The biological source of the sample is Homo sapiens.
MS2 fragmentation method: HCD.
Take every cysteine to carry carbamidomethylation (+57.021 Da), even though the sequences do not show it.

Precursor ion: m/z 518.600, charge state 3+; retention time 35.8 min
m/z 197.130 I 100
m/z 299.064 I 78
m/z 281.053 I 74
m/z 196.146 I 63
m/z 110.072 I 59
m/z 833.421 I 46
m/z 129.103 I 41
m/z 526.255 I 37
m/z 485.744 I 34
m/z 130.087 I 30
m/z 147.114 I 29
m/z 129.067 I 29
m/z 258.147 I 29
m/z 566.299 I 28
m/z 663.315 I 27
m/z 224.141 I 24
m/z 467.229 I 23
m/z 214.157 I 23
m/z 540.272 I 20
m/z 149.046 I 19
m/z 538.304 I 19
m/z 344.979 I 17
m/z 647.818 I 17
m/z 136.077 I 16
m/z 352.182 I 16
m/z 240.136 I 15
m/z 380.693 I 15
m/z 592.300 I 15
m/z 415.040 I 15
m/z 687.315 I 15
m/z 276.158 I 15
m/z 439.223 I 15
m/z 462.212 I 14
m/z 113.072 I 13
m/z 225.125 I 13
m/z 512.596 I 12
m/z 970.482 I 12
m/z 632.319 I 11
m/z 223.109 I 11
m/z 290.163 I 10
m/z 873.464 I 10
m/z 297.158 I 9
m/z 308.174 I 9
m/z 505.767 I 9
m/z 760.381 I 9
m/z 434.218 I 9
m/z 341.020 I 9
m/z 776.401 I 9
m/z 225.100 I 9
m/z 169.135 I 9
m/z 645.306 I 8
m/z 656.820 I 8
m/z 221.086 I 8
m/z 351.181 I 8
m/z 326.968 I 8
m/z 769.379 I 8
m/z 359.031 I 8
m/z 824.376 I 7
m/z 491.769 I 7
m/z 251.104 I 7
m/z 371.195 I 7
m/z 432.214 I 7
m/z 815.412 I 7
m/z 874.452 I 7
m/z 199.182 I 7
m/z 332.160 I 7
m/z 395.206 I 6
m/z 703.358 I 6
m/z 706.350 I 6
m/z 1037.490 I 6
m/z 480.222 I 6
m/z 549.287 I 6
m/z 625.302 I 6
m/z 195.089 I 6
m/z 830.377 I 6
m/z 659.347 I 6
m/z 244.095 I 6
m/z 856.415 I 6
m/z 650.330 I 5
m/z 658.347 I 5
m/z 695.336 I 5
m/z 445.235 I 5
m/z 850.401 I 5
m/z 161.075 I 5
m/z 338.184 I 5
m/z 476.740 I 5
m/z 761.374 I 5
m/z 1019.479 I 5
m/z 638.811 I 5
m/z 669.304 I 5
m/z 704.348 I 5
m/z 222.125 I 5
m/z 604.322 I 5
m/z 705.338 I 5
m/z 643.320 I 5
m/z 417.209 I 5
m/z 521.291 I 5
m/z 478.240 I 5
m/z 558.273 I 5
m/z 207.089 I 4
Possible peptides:
* QIEGGVHGLHSYEK | 99%
Chemical formula: C68H104N20O22
Intensity explained: 51%
Backbone bonds with an ion: 10 of 13
Protein: Inosine-5'-monophosphate dehydrogenase 1 (IMPDH1, P20839)
Precursor neutral mass: 1552.778 Da
Explained peaks: 110.07 (imm. H), 833.42 (y7), 129.10 (y1-H2O), 526.26 (y4), 485.74 (y8++), 130.09 (y1-NH3), 147.11 (y1), 258.15 (y2-H2O), 566.30 (b6-H2O), 663.32 (y5), 224.14 (b2-H2O), 467.23 (b5-H2O), 214.16 (a2), 647.82 (y12-H2O++), 136.08 (imm. Y), 352.18 (b7-H2O++), 380.69 (b8-H2O++), 592.30 (y11++), 276.16 (y2), 439.22 (y3), 225.13 (b2-NH3), 512.60 (p-H2O+++), 970.48 (y8), 223.11 (int(SY-CO)), 873.46 (b9-H2O), 308.17 (int(HGL)), 505.77 (b10-H2O++), 760.38 (b8-H2O), 776.40 (y6), 225.10 (int(HS)), 645.31 (y5-H2O), 656.82 (y12++), 351.18 (int(GGVH)), 251.10 (int(SY)), 371.20 (b3), 815.41 (y7-H2O), 874.45 (b9-NH3), 332.16 (y5++), 395.21 (int(GLHS)), 703.36 (b7-H2O), 549.29 (b11-H2O++), 195.09 (int(HG)), 244.10 (int(EGG)), 695.34 (b13-H2O++), 445.24 (int(HGLH)), 338.18 (int(LHS)), 476.74 (y8-H2O++), 704.35 (b13++), 207.09 (int(HS-H2O))